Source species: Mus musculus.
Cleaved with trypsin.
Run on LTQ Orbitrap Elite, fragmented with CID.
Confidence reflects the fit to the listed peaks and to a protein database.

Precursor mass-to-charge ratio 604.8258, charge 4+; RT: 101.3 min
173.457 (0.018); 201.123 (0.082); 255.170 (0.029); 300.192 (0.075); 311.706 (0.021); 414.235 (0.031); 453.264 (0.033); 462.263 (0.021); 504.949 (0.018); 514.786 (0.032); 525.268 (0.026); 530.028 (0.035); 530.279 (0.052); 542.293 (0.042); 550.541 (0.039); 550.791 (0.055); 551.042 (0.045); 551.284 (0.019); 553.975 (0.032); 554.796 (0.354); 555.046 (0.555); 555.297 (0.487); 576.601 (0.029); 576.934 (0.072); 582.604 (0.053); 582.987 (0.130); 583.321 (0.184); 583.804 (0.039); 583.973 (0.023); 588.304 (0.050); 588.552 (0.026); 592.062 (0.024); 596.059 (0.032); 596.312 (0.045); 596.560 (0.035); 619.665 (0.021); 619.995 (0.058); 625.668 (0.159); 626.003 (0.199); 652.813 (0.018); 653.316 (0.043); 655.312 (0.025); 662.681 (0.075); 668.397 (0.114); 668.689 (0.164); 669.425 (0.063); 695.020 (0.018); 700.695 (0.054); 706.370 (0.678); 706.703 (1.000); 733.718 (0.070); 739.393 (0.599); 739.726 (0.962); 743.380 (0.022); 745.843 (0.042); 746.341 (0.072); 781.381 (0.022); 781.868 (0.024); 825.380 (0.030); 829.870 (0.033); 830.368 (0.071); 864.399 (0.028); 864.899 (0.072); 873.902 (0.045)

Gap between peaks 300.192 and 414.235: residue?
Delta = 114.043; match: asparagine (N) (residue mass 114.043).

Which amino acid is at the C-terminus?
Arginine, i.e. R.

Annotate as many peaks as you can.
y(8)++ (514.786); y(11)+++ +DIK (462.263); y(12)+++ +Q (504.949); y(13)+++ +F (553.975); y(14)+++ +S (582.987); y(15)+++ +Q (625.668); y(17)+++ +NQ (706.370); y(17)++++ (530.028); y(18)+++ +V (739.393); y(18)++++ (554.796); b(2) +SL (201.123); b(3) +V (300.192); b(4) +N (414.235); b(5) +Q (542.293); b(5)-NH3 (525.268); y(17)++++ isotope (530.279); y(18)++++ isotope (555.046); y(18)++++ 2nd isotope (555.297); y(14)+++ isotope (583.321); y(15)+++ isotope (626.003); y(17)+++ isotope (706.703); y(18)+++ isotope (739.726)

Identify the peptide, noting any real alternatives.
1. SLVNQQSFQDIKPMRDQIIR [high]